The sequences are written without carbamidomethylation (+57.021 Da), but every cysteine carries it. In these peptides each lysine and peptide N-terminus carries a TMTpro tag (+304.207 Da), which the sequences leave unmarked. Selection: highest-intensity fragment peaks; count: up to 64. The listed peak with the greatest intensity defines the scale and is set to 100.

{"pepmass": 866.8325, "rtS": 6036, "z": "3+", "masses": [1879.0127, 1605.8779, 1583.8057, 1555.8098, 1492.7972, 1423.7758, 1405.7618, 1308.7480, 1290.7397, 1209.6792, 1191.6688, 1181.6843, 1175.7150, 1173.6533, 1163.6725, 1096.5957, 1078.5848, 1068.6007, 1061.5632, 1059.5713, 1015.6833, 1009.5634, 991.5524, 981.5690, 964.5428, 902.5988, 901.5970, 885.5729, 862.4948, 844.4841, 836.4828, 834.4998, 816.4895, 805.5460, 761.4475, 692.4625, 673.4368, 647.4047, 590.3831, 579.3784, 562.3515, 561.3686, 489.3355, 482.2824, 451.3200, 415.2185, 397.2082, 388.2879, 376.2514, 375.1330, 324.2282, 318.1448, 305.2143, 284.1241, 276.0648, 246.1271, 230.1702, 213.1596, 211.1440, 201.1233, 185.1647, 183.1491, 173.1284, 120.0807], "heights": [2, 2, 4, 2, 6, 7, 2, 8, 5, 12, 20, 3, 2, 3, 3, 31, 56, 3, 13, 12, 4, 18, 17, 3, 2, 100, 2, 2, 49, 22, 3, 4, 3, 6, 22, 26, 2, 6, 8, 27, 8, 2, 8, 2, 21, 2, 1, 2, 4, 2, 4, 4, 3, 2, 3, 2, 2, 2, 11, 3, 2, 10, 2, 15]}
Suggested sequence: ALTGNTFSLVDCIPLLQK 0.99
Share of listed intensity explained: 89%; Protein: Huntingtin (Htt, P51111); Residues: 767-784; Taxon: Rattus norvegicus; Observed mass: 2597.476 Da; Order not shown by the fragments: none
Ions assigned: y5 902.5988 | b8-H2O 1078.5848 | b6 862.4948 | b8 1096.5957 | y2 579.3784 | y3 692.4625 | b6-H2O 844.4841 | b5 761.4475 | y1 451.3200 | b9-H2O 1191.6688 | b7 1009.5634 | b7-H2O 991.5524 | imm(F) 120.0807 | b9 1209.6792 | int(IP) 211.1440 | int(IP-CO) 183.1491 | b10 1308.7480 | y2-NH3 562.3515 | b3 590.3831 | b2 489.3355 | b11 1423.7758 | y4 805.5460 | b4 647.4047 | y8 1290.7397 | b1 376.2514 | b12 1583.8057 | a6 834.4998 | y6 1015.6833 | int(IPL) 324.2282 | a7 981.5690 | tag ion 305.2143 | a8 1068.6007 | int(SL) 201.1233 | int(DC) 276.0648 | a9 1181.6843 | y2-H2O 561.3686 | y5-NH3 885.5729 | y7 1175.7150 | int(VDC) 375.1330 | b11-H2O 1405.7618 | a12 1555.8098 | int(SL-CO) 173.1284 | int(LV-CO) 185.1647 | int(SLVD) 415.2185 | int(LV) 213.1596

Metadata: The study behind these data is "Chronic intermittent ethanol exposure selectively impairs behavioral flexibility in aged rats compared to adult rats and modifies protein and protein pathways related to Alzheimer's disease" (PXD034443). The sample under study is from Rattus norvegicus. The sample: material: hippocampus; time: young adult (8 weeks old at start); tmt mix: ethanol gavage and water gavage rats; fraction: 20. Digest: trypsin. Instrument | Q Exactive HF.